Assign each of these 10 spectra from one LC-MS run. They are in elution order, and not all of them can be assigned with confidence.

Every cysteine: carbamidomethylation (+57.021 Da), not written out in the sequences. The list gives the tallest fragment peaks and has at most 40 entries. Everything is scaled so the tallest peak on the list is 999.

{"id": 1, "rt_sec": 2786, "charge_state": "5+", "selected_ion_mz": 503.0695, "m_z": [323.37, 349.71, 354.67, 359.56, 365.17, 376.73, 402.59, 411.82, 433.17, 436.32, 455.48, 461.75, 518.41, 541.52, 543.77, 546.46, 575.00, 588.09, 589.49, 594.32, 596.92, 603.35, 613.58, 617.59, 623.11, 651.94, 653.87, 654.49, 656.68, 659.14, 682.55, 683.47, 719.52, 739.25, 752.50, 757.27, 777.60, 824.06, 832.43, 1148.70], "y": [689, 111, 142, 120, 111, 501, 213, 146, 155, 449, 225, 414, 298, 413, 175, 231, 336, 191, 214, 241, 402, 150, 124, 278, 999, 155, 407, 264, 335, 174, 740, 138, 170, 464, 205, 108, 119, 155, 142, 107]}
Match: (fo)-KAEEEHLGILGPQLHADVGDKVK
Confidence: 0.75
Other contenders: none close
Ion assignments:
323.37  y6++
376.73  b6++
433.17  b7++
436.32  y12+++
455.48  y13+++
461.75  b8++
518.41  b9++
541.52  y10++
546.46  y5+
575.00  b10++
594.32  b11-H2O++
603.35  b11++
623.11  b17+++
651.94  b12++
653.87  y12++
682.55  y13++
739.25  y14++
752.50  b6+
824.06  y16++
1148.70  b10+

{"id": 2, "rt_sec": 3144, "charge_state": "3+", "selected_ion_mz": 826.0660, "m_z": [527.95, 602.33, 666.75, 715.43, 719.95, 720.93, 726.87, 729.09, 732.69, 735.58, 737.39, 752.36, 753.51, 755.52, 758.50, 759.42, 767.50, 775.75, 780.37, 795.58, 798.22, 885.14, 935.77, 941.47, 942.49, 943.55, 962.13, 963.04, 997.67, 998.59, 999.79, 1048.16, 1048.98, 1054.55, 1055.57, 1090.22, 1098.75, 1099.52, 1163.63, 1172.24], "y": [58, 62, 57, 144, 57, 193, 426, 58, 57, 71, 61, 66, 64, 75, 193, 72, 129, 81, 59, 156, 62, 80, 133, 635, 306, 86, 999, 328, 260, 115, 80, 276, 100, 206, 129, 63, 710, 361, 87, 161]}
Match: CMADKTLPECSKLPNN(deam)VLQEK
Confidence: 0.25
Other contenders: CMADKTLPECSKLPN(deam)NVLQEK (confidence 0.15); CMADKTLPECSKLPNNVLQEK via the M+1 peak (confidence 0.10); CMADKTLPECSKLPNNVLQ(deam)EK (confidence 0.05)
Ion assignments, taking the likeliest candidate:
780.37  y13++

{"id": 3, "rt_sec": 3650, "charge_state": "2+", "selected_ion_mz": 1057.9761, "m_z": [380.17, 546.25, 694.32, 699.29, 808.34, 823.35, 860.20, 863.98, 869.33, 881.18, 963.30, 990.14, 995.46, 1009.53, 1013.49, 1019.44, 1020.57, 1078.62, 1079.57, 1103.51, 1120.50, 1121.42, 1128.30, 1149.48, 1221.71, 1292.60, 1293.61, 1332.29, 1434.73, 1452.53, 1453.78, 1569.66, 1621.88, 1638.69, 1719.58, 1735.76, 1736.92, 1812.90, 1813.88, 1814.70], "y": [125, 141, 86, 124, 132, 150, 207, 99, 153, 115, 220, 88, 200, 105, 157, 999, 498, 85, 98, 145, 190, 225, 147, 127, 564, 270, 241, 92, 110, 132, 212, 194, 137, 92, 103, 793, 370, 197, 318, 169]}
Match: PGPQPWCATTPNFDQDQR
Confidence: 0.99
Other contenders: none close
Ion assignments:
380.17  b4+
546.25  y4+
808.34  y6+
823.35  b7+
995.46  b9+
1009.53  y17++
1019.44  y8+
1020.57  y8+ 13C
1103.51  y9-NH3+
1120.50  y9+
1221.71  y10+
1292.60  y11+
1293.61  y11+ 13C
1452.53  y12+
1569.66  b14+
1638.69  y13+
1735.76  y14+
1736.92  y14+ 13C
1812.90  b16+

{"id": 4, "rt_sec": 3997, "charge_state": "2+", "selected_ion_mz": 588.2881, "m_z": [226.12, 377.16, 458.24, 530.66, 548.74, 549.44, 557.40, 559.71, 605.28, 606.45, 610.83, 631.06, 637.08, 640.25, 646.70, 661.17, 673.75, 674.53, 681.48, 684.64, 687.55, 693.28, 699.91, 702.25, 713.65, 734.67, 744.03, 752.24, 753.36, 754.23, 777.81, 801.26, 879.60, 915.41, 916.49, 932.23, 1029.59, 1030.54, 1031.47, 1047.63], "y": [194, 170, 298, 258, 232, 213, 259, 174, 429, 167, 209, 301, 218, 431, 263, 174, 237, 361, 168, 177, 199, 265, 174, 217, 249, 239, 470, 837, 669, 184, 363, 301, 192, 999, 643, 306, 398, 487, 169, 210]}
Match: (fo)-RLCFFYNK
Confidence: 0.40
Other contenders: none close
Ion assignments:
458.24  b3+
605.28  b4+
606.45  b4+ 13C
752.24  b5+
915.41  b6+
916.49  b6+ 13C
1029.59  b7+

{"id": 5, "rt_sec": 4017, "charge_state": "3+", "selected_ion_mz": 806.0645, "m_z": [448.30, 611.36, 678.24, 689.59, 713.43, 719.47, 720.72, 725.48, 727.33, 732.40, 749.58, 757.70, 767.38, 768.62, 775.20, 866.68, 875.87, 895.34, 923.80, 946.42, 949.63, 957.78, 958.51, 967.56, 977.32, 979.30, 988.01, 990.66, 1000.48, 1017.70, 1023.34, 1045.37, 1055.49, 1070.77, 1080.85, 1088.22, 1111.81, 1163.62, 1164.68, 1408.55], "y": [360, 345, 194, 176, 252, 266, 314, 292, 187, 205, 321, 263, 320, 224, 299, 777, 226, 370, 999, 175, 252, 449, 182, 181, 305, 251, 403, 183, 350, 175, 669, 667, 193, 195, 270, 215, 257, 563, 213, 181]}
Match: QQNAQ(deam)GGFSSTQDTVVALHALSR
Confidence: 0.40
Other contenders: QQNAQGGFSSTQ(deam)DTVVALHALSR (confidence 0.30); QQN(deam)AQGGFSSTQDTVVALHALSR (confidence 0.05)
Ion assignments, taking the likeliest candidate:
720.72  y21+++
749.58  y14++
767.38  y7+
866.68  y16++ or y8+
895.34  y17++
923.80  y18++
988.01  y19++
1023.34  y20++
1080.85  y21++

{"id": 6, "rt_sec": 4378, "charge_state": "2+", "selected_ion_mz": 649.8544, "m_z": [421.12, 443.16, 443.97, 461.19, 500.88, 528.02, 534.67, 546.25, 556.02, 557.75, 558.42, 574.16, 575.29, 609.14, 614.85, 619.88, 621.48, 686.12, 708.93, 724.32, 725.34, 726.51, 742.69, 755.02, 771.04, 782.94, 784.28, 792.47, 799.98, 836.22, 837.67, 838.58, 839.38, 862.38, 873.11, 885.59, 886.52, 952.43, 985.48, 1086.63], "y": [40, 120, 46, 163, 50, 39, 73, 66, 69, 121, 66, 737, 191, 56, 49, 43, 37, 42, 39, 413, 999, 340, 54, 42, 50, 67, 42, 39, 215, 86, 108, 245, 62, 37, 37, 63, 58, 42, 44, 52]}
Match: DPTFIPAPIQ(deam)AK
Confidence: 0.95
Other contenders: none close
Ion assignments:
443.16  b4-H2O+ or y4-NH3+
461.19  b4+
546.25  a5+
574.16  b5+
575.29  b5+ 13C
724.32  b7-H2O+
725.34  y7+
726.51  y7+ 13C
838.58  y8+
952.43  b9+
985.48  y9+
1086.63  y10+

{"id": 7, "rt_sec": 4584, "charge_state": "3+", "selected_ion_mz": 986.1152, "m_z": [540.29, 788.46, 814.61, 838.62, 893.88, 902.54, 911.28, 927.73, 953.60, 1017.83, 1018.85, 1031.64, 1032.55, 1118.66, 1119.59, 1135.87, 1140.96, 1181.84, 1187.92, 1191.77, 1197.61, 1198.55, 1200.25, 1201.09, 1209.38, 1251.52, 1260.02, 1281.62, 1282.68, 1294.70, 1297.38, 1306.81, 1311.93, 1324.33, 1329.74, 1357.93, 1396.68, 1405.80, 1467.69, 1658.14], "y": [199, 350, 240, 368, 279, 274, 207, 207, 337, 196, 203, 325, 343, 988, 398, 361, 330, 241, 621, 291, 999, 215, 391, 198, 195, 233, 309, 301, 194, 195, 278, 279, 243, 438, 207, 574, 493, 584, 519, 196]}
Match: ELSSFID(-h2o)KGQELCADYSENTFTEYK
Confidence: 0.35
Other contenders: ELSSFIDKGQE(-h2o)LCADYSENTFTEYK (confidence 0.30); ELS(-h2o)SFIDKGQELCADYSENTFTEYK (confidence 0.10); ELSS(-h2o)FIDKGQELCADYSENTFTEYK (confidence 0.10)
Ion assignments, taking the likeliest candidate:
540.29  y4+
788.46  y6+
814.61  y13++
838.62  b15++
902.54  y7+ or b8+
911.28  b16-H2O++
1031.64  y8+
1118.66  y9+
1119.59  y9+ 13C
1135.87  b20++
1140.96  y19++
1200.25  b21-H2O++
1209.38  b21++
1260.02  b22++
1281.62  y10+
1282.68  y10+ 13C
1324.33  b23++
1329.74  b12+
1357.93  y23++
1396.68  y11+
1405.80  b24++
1467.69  y12+

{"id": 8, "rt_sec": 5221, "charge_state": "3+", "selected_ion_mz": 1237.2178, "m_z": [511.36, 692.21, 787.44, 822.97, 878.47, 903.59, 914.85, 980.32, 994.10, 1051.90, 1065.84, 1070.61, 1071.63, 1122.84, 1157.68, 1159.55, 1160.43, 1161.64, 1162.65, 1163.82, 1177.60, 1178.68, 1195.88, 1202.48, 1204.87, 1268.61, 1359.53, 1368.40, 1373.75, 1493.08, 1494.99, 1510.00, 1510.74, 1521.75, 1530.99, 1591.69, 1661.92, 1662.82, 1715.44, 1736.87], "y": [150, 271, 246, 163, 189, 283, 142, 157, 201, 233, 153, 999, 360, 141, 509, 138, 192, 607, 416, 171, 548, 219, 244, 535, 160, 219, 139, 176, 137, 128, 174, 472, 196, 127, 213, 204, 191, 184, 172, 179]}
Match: ADDKVYPGEQYTYMLLATEEQSP(ox)GEGDGNCVTR
Confidence: 0.35
Other contenders: none close
Ion assignments:
511.36  b5-H2O+
692.21  b6+
878.47  y8+
980.32  b17++
1159.55  b20++ or y11-H2O+
1160.43  y11-NH3+
1177.60  y11+
1178.68  y11+ 13C
1368.40  y24++
1510.00  y27++
1521.75  y14+
1530.99  b13+ or b28++
1661.92  b14+
1662.82  b14+ 13C

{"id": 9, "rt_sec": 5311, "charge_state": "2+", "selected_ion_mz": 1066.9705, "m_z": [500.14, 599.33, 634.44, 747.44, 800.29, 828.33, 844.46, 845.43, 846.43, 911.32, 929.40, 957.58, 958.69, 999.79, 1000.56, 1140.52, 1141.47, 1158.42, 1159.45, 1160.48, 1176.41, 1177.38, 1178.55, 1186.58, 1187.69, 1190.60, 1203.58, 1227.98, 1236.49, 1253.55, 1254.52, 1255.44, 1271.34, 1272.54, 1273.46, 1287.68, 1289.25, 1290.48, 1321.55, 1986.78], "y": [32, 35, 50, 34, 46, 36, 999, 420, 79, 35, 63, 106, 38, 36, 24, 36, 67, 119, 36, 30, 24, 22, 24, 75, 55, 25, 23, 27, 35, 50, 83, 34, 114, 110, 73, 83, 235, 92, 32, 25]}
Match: ECD(-h2o)TDGWTNDIPICEVVK
Confidence: 0.15
Other contenders: ECDTD(-h2o)GWTNDIPICEVVK (confidence 0.15); ECDT(-h2o)DGWTNDIPICEVVK (confidence 0.10)
Ion assignments, taking the likeliest candidate:
634.44  y5+
747.44  y6+
828.33  b7-H2O+
844.46  y7+
845.43  y7+ 13C
929.40  b8-H2O+
957.58  y8+
958.69  y8+ 13C
1158.42  b10-H2O+
1176.41  b10+
1177.38  b10+ 13C
1186.58  y10+
1187.69  y10+ 13C
1271.34  b11-H2O+
1287.68  y11+
1289.25  b11+

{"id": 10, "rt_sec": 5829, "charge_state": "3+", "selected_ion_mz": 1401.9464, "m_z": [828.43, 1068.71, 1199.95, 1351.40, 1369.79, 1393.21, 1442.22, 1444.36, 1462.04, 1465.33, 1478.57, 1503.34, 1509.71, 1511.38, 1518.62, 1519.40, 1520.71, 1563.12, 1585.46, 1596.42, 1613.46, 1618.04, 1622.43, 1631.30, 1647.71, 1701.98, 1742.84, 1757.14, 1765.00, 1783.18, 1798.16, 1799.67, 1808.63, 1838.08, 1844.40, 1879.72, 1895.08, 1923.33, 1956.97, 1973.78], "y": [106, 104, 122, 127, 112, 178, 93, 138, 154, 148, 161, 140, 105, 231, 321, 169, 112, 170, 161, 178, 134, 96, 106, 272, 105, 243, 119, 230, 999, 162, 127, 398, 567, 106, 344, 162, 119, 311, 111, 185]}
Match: GISTSAASPAVGTVGMDMDEDDDFSKWN(deam)FYYSPQSSPDK
Confidence: 0.30
Other contenders: GISTSAASPAVGTVGMDMDEDDDFSKWNFYYSPQ(deam)SSPDK (confidence 0.15)
Ion assignments, taking the likeliest candidate:
828.43  y8-NH3+
1351.40  y22++
1369.79  b16-H2O+
1503.34  y25++
1765.00  y31++
1799.67  y32-H2O++
1808.63  y32++
1844.40  y33++
1879.72  y34++ or b35++
1923.33  y35++ or b36++
1973.78  y36++

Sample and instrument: The sample was prepared from Homo sapiens. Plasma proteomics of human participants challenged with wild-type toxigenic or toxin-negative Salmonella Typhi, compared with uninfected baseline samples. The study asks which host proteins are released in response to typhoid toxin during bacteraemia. Recorded for this sample: material: blood plasma, immunodepleted of 14 abundant proteins. Enzymatic digestion was performed using trypsin. Measured on LTQ Orbitrap Elite (CID). Fragments were measured at unit resolution, so match them within 0.5 m/z.